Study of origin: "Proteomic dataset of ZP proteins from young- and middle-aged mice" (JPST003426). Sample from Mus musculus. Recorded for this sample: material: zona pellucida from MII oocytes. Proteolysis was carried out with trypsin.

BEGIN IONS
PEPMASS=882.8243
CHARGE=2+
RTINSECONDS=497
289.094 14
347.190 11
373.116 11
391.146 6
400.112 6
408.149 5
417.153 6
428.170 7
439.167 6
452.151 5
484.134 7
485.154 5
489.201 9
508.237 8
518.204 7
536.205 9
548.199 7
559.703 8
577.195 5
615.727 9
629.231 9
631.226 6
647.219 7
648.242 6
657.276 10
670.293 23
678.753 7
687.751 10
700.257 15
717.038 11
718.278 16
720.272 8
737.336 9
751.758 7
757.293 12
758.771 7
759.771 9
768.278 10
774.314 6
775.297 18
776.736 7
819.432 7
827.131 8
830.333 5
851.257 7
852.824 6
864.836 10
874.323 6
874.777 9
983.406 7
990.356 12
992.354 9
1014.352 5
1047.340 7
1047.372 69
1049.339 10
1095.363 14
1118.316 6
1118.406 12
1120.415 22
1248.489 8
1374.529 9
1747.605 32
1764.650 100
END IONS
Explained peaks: {"parent": 1764.650, "y8": 1047.372, "y5": 670.293, "b7": 775.297, "b6": 718.278, "b6-H2O": 700.257, "b9": 1095.363, "int. AGC(+57.02)": 289.094, "b7-H2O": 757.293, "y7": 990.356, "y9": 1118.406, "b3-H2O": 373.116, "b5-H2O": 629.231, "y11": 1374.529, "y9 2+": 559.703, "y11-H2O 2+": 678.753, "y12-H2O 2+": 758.771, "parent-NH3 2+": 874.323, "int. C(+57.02)QQ": 417.153, "y6": 830.333}
Match: ETC(+57.02)QQAGC(+57.02)C(+57.02)YD(+57.02)STK, doubtful